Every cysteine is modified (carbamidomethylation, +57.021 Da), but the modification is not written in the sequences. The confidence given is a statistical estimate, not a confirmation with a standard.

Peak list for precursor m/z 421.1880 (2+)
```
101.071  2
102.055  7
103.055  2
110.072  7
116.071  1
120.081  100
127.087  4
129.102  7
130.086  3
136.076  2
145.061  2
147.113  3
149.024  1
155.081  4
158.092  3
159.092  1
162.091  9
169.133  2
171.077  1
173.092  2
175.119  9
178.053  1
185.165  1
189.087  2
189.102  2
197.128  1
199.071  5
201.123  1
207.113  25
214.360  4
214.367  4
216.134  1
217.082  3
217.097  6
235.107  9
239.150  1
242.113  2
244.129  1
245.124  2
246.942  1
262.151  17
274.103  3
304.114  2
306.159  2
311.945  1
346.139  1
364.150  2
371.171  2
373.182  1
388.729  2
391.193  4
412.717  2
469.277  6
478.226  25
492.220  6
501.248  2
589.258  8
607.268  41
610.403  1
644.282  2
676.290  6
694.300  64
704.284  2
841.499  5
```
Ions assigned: 175.119: y1 +R, 262.151: y2 +S, 391.193: y3 +E, 478.226: y4 +S, 607.268: y5 +E, 694.300: y6 +S, 235.107: b2 +FS, 364.150: b3 +E, 158.092: y1-NH3, 245.124: y2-NH3, 373.182: y3-H2O, 589.258: y5-H2O, 676.290: y6-H2O, 217.097: b2-H2O, 346.139: b3-H2O, 207.113: a2, 189.087: internal-SE-CO, 199.071: internal-SE-H2O, 217.082: internal-SE, 304.114: internal-SES, 102.055: imm E, 120.081: imm F
Sequence: FSESESR
Certainty: fairly high
PTMs: none
Error: +0.1 ppm
Matched intensity: 76%
Cleavages seen: 6 of 6
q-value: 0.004
Protein: Uncharacterized protein KIAA1671 (KIAA1671, Q9BY89)
Location: 1668-1674
Organism: Homo sapiens
Observed mass: 840.361 Da
Order not shown by the fragments: none

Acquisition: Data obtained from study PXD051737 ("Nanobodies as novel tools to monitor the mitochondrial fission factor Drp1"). Organism(s): Homo sapiens. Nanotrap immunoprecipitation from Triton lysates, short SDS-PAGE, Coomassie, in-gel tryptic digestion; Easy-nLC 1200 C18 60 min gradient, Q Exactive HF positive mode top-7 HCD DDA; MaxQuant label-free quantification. Experimental condition: strain: U2OS; material: cell lysate pull-down (bound fraction); extract: nanotrap immunoprecipitation. For digestion, trypsin was used. Analysis was carried out on Q Exactive HF. Fragments with a clear isotope pattern were recalculated as singly charged ions.